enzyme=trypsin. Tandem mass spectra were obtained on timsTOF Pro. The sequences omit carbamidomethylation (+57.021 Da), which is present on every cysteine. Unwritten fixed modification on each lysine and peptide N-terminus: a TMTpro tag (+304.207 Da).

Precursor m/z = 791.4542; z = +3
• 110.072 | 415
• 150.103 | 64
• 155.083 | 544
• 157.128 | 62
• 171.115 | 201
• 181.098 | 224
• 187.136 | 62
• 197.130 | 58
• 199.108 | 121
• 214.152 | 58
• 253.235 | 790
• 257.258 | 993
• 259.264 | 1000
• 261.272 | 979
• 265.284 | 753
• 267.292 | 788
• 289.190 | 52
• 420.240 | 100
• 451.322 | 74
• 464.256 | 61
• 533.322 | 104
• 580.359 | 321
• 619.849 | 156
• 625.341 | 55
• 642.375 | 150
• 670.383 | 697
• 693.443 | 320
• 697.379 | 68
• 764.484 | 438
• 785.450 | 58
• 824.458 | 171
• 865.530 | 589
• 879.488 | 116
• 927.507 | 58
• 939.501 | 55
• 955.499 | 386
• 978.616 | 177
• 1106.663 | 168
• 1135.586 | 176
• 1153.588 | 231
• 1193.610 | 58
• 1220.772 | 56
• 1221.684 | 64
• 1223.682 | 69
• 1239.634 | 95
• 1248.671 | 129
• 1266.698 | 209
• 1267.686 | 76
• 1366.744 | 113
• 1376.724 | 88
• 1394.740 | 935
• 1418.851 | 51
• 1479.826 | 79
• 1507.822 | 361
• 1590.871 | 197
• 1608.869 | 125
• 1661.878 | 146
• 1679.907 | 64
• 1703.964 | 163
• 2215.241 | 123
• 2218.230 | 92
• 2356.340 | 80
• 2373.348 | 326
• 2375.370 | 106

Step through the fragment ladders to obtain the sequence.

Precursor m/z = 791.4542, charge = 3+, neutral mass = 2371.341 Da.

In the y series, reading runs from the C-terminus and begins at water plus a proton (19.018):
y1 451.322: +432.304 = K(+304.21)
y2 580.359: +129.037 = E
y3 693.443: +113.084 = L/I
y4 764.484: +71.041 = A
y5 865.530: +101.046 = T
y6 978.616: +113.086 = L/I
y7 1106.663: +128.047 = Q
From the last y ion up to MH+: 1265.69 = a stretch of undetermined residues

From the N-terminus, the b series, with one proton (1.007) as its origin:
b1 420.240: +419.233 = D with the terminal +304.21
b2 533.322: +113.082 = L/I
b3 670.383: +137.061 = H
b5 824.458: +154.075 = a gap, perhaps G + P
b6 955.499: +131.041 = M
b8 1153.588: +198.089 = a gap, perhaps P + T
b10 1394.740: +241.152 = a gap, perhaps L/I + Q
b11 1507.822: +113.082 = L/I
b12 1608.869: +101.047 = T
b13 1679.907: +71.038 = A
What is left from the last b ion to MH+ less water: 674.43 = a stretch of undetermined residues

b 1153.588 plus y 1106.663 differs from the neutral mass plus two protons by 113.10 = L/I

Partial sequence: DLH<154.075>M<198.089>LQLTALEK. Any L could be I.

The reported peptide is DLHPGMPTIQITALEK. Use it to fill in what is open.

154.075 = PG (calculated 154.074)
198.089 = PT (calculated 198.100)
Calculated mass 2371.343 Da; observed 2371.341 Da.

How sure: secure, 99%
Matched peaks: 110.072 = immonium H, 155.083 = int. PG, 181.098 = int. PT-H2O, 199.108 = int. PT, 420.240 = b1+, 451.322 = y1+, 533.322 = b2+, 580.359 = y2+, 670.383 = b3+, 693.443 = y3+, 764.484 = y4+, 785.450 = p-H2O+++, 824.458 = b5+, 865.530 = y5+, 927.507 = a6+, 955.499 = b6+, 978.616 = y6+, 1106.663 = y7+, 1135.586 = b8-H2O+, 1153.588 = b8+, 1248.671 = b9-H2O+, 1266.698 = b9+, 1366.744 = a10+, 1376.724 = b10-H2O+, 1394.740 = b10+, 1479.826 = a11+, 1507.822 = b11+, 1590.871 = b12-H2O+, 1608.869 = b12+, 1661.878 = b13-H2O+, 1679.907 = b13+